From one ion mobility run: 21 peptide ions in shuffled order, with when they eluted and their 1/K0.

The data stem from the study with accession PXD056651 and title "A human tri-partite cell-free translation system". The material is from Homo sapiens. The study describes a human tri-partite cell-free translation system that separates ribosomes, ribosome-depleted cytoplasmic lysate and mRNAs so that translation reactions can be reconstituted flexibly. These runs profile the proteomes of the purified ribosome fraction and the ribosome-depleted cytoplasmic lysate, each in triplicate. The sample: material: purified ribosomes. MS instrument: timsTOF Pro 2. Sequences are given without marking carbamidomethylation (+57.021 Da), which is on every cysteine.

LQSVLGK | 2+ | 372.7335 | 28.6 min | 0.718
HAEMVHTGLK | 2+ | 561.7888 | 14.6 min | 0.874
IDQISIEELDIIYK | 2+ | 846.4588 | 100.2 min | 1.061
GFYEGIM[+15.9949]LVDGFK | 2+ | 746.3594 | 91.4 min | 0.991
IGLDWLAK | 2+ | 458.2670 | 82.3 min | 0.794
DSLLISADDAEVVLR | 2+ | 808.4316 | 93.4 min | 1.088
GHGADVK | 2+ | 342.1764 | 0.5 min | 0.708
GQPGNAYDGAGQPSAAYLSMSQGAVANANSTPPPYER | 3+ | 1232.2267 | 75.1 min | 1.133
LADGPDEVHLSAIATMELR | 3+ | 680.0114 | 83.6 min | 0.843
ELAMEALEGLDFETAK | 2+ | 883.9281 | 98.4 min | 1.092
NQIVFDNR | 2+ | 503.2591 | 34.6 min | 0.847
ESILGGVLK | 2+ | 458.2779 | 68.6 min | 0.800
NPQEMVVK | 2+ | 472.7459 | 24.5 min | 0.818
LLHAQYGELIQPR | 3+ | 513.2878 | 56.0 min | 0.855
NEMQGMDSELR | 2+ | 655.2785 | 39.0 min | 0.929
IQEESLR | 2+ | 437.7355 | 19.3 min | 0.789
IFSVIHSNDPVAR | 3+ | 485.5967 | 51.4 min | 0.797
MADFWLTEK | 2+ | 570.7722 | 73.9 min | 0.882
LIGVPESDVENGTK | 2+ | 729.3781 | 52.1 min | 1.006
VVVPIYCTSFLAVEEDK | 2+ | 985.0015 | 98.7 min | 1.146
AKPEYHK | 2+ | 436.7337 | 3.3 min | 0.761